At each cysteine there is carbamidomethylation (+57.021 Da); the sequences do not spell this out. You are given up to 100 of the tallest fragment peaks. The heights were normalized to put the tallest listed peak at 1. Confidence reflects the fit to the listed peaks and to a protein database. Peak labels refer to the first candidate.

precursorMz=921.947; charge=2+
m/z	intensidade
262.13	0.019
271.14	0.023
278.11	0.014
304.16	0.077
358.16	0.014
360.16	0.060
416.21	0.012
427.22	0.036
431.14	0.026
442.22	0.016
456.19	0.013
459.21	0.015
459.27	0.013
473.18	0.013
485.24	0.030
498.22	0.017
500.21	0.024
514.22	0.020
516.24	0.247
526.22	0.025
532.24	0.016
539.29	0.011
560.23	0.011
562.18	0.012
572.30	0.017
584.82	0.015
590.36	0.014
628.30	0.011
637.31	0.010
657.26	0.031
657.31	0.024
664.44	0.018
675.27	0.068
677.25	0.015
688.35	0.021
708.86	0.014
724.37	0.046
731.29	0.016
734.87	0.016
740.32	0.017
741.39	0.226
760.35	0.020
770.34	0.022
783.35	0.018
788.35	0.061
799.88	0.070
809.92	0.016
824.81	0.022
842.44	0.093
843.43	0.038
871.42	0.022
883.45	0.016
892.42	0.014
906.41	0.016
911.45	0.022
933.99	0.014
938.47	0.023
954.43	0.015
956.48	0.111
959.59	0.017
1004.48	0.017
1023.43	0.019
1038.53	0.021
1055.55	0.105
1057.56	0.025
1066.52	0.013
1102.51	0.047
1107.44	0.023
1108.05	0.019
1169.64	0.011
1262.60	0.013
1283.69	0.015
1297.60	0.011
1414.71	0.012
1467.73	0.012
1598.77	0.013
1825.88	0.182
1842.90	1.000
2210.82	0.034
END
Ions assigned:
  304.16 y2
  358.16 internal EDI
  360.16 b3
  431.14 internal DAED
  498.22 y4-H2O
  516.24 y4
  532.24 a5
  560.23 b5
  584.82 y10++
  657.26 b6-H2O
  675.27 b6
  724.37 y6-NH3
  741.39 y6
  760.35 a7
  770.34 b7-H2O
  788.35 b7
  799.88 y14++
  842.44 y7
  938.47 y8-H2O
  956.48 y8
  1038.53 y9-NH3
  1055.55 y9
  1102.51 b10
  1598.77 y14
Top candidate: MLDAEDIVNTPKPDER, probability 99%
Modifications: none
Backbone bonds with an ion: 10 of 15
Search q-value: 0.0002
Protein: Alpha-actinin-2 (ACTN2, P35609)
Position in protein: 228-243
Taxon: Homo sapiens
Precursor neutral mass: 1841.879 Da
Order not shown by the fragments: M1-L2, A4-E5, P11-K12, P13-D14, E15-R16

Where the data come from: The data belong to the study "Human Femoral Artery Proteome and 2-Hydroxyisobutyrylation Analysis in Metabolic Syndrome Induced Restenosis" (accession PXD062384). Biological source: Homo sapiens. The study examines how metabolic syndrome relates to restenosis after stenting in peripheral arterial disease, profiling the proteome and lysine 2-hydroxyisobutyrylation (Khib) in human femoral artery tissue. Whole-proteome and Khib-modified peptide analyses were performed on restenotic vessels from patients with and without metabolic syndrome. Tissue ground in liquid nitrogen, lysed in Triton X-100 buffer with protease inhibitors, acetone precipitated, trypsin digested, reduced and alkylated, desalted on Strata X SPE; Khib peptide enrichment for the modification analysis; timsTOF Pro LC-MS/MS. The proteins underwent trypsin digestion. The mass spectrometer used for acquisition was timsTOF Pro. Fragment peaks have been charge-reduced to 1+ wherever their charge could be determined.